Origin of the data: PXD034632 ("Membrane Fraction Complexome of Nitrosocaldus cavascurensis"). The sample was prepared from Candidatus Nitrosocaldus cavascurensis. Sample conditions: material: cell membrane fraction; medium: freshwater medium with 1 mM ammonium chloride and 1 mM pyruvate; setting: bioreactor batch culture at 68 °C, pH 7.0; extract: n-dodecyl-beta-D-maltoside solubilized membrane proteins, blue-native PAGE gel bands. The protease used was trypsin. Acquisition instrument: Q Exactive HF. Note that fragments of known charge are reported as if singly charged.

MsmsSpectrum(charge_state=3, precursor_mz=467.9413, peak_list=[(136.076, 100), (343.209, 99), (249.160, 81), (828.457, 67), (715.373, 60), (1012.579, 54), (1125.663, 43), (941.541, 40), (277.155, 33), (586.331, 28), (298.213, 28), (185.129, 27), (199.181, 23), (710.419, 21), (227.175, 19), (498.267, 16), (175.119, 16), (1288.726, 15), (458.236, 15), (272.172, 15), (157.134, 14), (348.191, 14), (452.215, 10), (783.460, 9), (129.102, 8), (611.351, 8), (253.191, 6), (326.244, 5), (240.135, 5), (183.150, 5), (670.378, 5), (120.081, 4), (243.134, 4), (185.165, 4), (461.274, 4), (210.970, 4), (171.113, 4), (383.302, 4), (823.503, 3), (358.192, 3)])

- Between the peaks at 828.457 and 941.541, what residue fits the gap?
  The peaks are 113.084 apart, matching leucine or isoleucine (L/I) with residue mass 113.084.

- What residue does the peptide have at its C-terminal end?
  Residue: arginine (R).

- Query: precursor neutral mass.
  1400.802 Da, from (m/z − 1.00728) × 3.

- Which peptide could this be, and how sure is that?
  LYLALIEKDPAR
Certainty: 99%

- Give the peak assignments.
    136.076 imm(Y)
  343.209 y3
  249.160 a2
  828.457 y7
  715.373 y6
  1012.579 y9
  1125.663 y10
  941.541 y8
  277.155 b2
  586.331 y5
  298.213 int LAL
  185.129 int LA
  199.181 int LI-CO
  227.175 int LI
  175.119 y1
  1288.726 y11
  458.236 y4
  157.134 int LA-CO
  348.191 int YLA
  243.134 int IE
  461.274 b4
  358.192 y6²⁺

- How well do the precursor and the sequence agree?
  Theoretical m/z = 467.9415, thus error = -0.5 ppm.

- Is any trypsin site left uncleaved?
  Cleavage was missed after K8, for a total of 1.

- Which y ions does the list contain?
  y1, y3, y4, y5, y6, y7, y8, y9, y10 and y11.